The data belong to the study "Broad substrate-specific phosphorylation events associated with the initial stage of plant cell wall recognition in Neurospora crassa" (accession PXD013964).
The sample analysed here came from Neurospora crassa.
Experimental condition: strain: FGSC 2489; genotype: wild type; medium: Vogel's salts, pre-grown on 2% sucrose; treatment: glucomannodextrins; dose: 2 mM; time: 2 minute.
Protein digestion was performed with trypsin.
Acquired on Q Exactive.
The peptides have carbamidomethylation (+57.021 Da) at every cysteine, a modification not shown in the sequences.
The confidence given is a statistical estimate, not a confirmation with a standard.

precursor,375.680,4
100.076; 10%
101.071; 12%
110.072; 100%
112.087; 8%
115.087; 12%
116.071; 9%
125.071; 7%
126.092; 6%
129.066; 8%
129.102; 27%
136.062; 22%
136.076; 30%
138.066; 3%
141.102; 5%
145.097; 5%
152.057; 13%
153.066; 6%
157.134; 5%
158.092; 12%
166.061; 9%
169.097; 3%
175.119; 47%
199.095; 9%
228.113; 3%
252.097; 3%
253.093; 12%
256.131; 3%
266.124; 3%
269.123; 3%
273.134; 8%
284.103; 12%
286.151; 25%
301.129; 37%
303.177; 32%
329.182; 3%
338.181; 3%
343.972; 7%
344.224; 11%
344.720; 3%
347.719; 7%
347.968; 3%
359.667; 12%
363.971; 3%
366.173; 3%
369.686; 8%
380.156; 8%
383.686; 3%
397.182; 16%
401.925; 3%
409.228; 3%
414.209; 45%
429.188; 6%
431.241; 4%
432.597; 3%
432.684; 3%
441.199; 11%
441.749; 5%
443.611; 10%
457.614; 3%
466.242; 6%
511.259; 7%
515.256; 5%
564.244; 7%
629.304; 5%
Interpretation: YHQSLHDSTQQR (confidence 0.99)
Elemental formula: C62H94N22O22
Matched intensity: 58%
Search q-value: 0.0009
Source protein: Uncharacterized protein (NCU03830, Q7S7R3)
Residues whose order the peaks leave open: Y1-H2, S4-L5, S8-T9
Fragment assignments:
mz,ion
101.071,Imm-Q
110.072,Imm-H
112.087,Imm-R-NH3
136.076,Imm-Y
158.092,y1-NH3
175.119,y1
253.093,internal HD
266.124,internal HQ
273.134,a2
286.151,y2-NH3
301.129,b2
303.177,y2
329.182,internal QSL
338.181,internal SLH
383.686,b6++
414.209,y3-NH3
429.188,b3
431.241,y3
432.684,b7-NH3++
441.199,b7++
466.242,internal HQSL
515.256,y4-NH3
629.304,b5